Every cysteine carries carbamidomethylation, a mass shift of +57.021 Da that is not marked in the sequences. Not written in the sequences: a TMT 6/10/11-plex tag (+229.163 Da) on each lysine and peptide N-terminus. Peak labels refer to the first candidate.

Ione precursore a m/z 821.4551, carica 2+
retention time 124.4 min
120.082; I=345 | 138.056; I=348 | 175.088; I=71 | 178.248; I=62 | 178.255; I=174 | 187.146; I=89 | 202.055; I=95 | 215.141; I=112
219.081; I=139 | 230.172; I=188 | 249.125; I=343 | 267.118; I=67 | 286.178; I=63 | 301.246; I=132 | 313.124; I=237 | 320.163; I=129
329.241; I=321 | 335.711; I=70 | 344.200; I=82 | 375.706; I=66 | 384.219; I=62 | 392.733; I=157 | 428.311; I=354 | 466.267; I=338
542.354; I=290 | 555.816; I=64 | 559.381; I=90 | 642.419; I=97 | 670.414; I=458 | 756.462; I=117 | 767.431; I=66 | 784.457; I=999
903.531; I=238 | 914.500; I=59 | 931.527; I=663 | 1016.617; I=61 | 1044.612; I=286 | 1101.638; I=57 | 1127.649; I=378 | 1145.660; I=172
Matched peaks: 120.082: Imm-F; 187.146: internal-LT-CO; 215.141: internal-LT; 219.081: internal-AM[Oxidation]; 230.172: cleaved tag; 249.125: y2-CH4SO; 286.178: internal-TLA; 301.246: a1; 313.124: y2; 320.163: y3-CH4SO; 329.241: b1; 428.311: b2; 542.354: b3; 642.419: a4; 670.414: b4; 756.462: a5; 767.431: b5-NH3; 784.457: b5; 903.531: a6; 914.500: b6-NH3; 931.527: b6; 1016.617: a7; 1044.612: b7; 1127.649: b8-H2O; 1145.660: b8
Putative peptide: VVNQNFLTLAM[Oxidation]F
Est. probability: 99%
Mods: oxidation on M11
Formula: C73[13C]4H121N16[15N]O20S
Explained intensity: 78%
Protein: Dihydropteroate synthase DHPS (Dhaf_0722, B8FW00)
Residues: 208-219
Taxon: Desulfitobacterium hafniense
Specificity: one end was not made by the enzyme

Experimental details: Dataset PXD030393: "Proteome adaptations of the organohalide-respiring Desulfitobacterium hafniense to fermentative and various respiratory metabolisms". The sample under study is from Desulfitobacterium hafniense DCB-2. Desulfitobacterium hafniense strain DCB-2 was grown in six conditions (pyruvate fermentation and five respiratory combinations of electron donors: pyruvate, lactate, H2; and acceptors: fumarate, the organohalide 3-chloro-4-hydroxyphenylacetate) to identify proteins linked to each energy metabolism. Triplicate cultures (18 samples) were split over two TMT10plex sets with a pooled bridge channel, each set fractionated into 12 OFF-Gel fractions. The sample: strain: DCB-2; material: cells; extract: OFF-Gel peptide fraction; fraction: 07. Digestion was done with trypsin. Fragmentation by HCD; spectra measured on Orbitrap Fusion Lumos.